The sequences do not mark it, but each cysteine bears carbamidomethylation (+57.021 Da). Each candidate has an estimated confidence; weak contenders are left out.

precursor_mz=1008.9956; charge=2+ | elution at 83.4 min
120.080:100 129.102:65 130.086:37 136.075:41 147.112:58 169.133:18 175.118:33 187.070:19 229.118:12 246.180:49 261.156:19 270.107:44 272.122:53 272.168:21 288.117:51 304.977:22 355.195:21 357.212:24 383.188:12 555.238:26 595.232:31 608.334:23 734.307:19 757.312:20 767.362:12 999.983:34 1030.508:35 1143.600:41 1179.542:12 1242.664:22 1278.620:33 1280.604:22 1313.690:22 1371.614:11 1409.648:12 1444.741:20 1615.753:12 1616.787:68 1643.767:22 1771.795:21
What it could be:
1) EGTIGDMAVLGITESFQVK with a sodium ion in place of a proton (+21.982 Da); the site is not settled (0.90)
Protein: T-complex protein 1 subunit beta (Cct2, P80314)
Location: 482-500
Annotation: Imm-F (120.080), y15+ (1616.787), y1-H2O+ (129.102), y1+ (147.112), b3+ (288.117), y2+ (246.180), b3-H2O+ (270.107), y10+ (1143.600), y1-NH3+ (130.086), y9+ (1030.508), prec-H2O++ (999.983), b6-H2O+ (555.238), y3-NH3+ (357.212), y5+ (608.334), y11+ (1242.664), y12+ (1313.690), b16+ (1643.767), b17+ (1771.795), b8-H2O+ (757.312), y13+ (1444.741), b2+ (187.070), a16+ (1615.753), b4-H2O+ (383.188), b14+ (1409.648)

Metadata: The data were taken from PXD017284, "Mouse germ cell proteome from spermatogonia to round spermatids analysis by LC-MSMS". Sample organism: Mus musculus. The sample: material: male germ cells; fraction: fraction 2. Digestion protease: trypsin. Fragmentation: HCD; instrument: Q Exactive HF.